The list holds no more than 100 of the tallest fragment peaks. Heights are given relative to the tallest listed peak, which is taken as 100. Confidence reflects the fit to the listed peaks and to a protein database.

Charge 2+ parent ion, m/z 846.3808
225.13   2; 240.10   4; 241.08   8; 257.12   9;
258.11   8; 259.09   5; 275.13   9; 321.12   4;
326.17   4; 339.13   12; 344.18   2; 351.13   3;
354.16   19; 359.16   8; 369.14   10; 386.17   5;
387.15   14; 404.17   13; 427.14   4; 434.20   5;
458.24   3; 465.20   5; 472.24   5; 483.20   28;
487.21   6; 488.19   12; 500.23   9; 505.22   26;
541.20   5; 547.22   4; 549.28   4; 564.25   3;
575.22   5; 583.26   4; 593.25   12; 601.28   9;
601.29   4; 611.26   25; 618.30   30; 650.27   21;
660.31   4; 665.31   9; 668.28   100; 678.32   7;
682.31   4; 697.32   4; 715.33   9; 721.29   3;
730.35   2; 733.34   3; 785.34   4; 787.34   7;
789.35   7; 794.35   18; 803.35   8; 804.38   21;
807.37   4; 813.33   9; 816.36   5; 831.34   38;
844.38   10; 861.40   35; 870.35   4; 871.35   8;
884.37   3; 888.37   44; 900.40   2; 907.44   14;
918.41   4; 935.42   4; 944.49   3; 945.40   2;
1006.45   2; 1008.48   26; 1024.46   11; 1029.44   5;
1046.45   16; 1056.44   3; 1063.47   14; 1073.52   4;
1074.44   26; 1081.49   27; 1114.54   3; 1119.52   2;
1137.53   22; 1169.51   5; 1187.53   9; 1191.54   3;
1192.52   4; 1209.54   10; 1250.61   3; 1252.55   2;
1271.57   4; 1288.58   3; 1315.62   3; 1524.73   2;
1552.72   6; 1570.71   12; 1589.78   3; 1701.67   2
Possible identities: {"[Gln->pyro-Glu]-QLEEQGYGWLTEQQ": "secure, 99%"}
Formula: C75H106N18O27
Theoretical neutral mass: 1690.7475 Da
Mass error: -0.3 ppm
Intensity explained: 69%
Bonds covered: 11 of 13
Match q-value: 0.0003
Residues whose order the peaks leave open: Q1-L2
Labelled peaks: 225.13: b(2); 257.12: y(2)-H2O; 258.11: y(2)-NH3; 275.13: y(2); 326.17: a(3); 344.18: int LTE; 354.16: b(3); 386.17: y(3)-H2O; 387.15: y(3)-NH3; 404.17: y(3); 458.24: int GWLT; 465.20: b(4)-H2O; 472.24: int LTEQ; 483.20: b(4); 487.21: y(4)-H2O; 488.19: y(4)-NH3; 500.23: int LEEQ; 505.22: y(4); 593.25: b(5)-H2O; 601.28: y(5)-NH3; 611.26: b(5); 618.30: y(5); 650.27: b(6)-H2O; 668.28: b(6); 803.35: a(7); 804.38: y(6); 813.33: b(7)-H2O; 831.34: b(7); 844.38: y(7)-NH3; 861.40: y(7); 870.35: b(8)-H2O; 871.35: b(8)-NH3; 888.37: b(8); 1006.45: y(8)-H2O; 1024.46: y(8); 1046.45: a(9); 1056.44: b(9)-H2O; 1063.47: y(9)-H2O; 1074.44: b(9); 1081.49: y(9); 1169.51: b(10)-H2O; 1187.53: b(10); 1191.54: y(10)-H2O; 1192.52: y(10)-NH3; 1209.54: y(10); 1288.58: b(11)

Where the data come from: The sample material stems from Escherichia coli. Experimental condition: run type: fraction series; extract: tryptic digest, SCX StageTip fractionation; fraction: SCX fraction 1. The digest was prepared with trypsin. Acquired on timsTOF Pro.